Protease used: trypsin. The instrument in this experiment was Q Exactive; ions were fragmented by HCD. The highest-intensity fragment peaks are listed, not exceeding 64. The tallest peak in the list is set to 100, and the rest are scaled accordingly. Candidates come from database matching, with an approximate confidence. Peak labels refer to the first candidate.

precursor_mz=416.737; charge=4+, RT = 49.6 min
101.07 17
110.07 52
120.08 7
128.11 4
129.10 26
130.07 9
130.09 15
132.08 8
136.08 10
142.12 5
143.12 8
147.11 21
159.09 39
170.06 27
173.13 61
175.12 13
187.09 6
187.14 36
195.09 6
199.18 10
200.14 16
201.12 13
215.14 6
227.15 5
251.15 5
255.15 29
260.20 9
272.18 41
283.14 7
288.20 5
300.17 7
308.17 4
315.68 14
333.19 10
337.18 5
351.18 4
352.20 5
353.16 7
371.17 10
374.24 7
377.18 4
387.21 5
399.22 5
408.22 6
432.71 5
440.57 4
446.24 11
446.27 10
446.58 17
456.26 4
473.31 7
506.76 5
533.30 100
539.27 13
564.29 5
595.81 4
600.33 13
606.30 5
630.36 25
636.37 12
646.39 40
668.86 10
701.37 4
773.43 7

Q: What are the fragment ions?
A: y1 +K 147.11, y2 +L 260.20, y3 +N 374.24, y4 +V 473.31, y5 +Y 636.37, y6 +H 773.43, y10++ 600.33, y11++ +H 668.86, y11+++ 446.24, b2 +LT 215.14, y1-H2O 129.10, y1-NH3 130.09, y8-NH3++ 506.76, a2 187.14, internal LHG 308.17, internal YVN 377.18, imm(Q) 101.07, imm(H) 110.07, imm(Y) 136.08, y11+++ isotope 446.58

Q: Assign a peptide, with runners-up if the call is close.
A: LTLHGLQQHYVNLK
How sure: 0.99
Other candidates: none

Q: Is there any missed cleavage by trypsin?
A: Missed cleavages: none.